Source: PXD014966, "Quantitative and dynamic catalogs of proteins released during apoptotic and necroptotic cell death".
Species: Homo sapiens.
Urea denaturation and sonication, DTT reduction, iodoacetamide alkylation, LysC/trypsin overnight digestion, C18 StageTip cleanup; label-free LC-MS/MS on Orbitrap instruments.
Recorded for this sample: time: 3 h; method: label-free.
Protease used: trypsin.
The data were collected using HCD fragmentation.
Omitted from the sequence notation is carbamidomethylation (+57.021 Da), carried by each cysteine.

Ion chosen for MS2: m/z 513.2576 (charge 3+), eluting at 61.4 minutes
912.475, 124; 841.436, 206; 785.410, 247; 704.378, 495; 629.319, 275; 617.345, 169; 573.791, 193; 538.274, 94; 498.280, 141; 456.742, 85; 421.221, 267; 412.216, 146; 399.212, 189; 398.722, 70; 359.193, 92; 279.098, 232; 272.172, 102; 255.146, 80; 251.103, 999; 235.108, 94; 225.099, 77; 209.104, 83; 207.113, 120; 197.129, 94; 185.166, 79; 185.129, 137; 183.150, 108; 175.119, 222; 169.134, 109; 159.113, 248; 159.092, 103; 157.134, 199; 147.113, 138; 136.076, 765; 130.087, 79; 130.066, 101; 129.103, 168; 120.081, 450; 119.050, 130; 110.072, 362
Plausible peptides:
1) DYIAYAHSTIMPR (prob. 0.90)
Modifications: none; Theoretical neutral mass: 1536.7395 Da; Share of listed intensity explained: 65%; Bonds covered: 9 of 12; Protein's organism: Homo sapiens; Order taken from the database: D1-Y2, T9-M11
Fragment ions:
912.475, 124 (y8); 841.436, 206 (y7); 785.410, 247 (n/a); 704.378, 495 (y6); 629.319, 275 (n/a); 617.345, 169 (y5); 573.791, 193 (y10++); 538.274, 94 (y9++); 498.280, 141 (n/a); 456.742, 85 (y8++); 421.221, 267 (y7++); 412.216, 146 (y7-H2O++); 399.212, 189 (n/a); 398.722, 70 (n/a); 359.193, 92 (n/a); 279.098, 232 (b2); 272.172, 102 (y2); 255.146, 80 (y2-NH3); 251.103, 999 (a2); 235.108, 94 (internal AY); 225.099, 77 (internal HS); 209.104, 83 (internal AH); 207.113, 120 (internal AY-CO); 197.129, 94 (n/a); 185.166, 79 (n/a); 185.129, 137 (internal IA); 183.150, 108 (n/a); 175.119, 222 (y1); 169.134, 109 (n/a); 159.113, 248 (n/a); 159.092, 103 (n/a); 157.134, 199 (internal IA-CO); 147.113, 138 (n/a); 136.076, 765 (immonium Y); 130.087, 79 (n/a); 130.066, 101 (n/a); 129.103, 168 (n/a); 120.081, 450 (n/a); 119.050, 130 (n/a); 110.072, 362 (immonium H)